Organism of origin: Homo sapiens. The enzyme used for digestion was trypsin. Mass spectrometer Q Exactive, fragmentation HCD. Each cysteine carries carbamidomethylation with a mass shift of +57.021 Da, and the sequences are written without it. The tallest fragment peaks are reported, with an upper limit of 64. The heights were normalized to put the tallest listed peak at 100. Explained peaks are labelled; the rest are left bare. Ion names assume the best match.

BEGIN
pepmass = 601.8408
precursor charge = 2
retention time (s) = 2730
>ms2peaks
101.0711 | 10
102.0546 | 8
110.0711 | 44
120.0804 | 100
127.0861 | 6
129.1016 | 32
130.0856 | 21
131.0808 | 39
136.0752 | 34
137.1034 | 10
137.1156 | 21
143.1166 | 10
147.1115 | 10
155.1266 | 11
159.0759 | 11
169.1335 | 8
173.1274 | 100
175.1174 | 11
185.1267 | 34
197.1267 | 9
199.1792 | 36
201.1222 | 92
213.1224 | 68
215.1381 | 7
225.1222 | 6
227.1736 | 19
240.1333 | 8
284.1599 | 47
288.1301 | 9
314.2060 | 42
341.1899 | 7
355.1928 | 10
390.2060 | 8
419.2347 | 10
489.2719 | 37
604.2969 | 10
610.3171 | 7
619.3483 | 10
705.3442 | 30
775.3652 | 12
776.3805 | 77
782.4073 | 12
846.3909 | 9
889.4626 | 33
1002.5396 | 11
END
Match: none found
Measured neutral mass: 1201.667 Da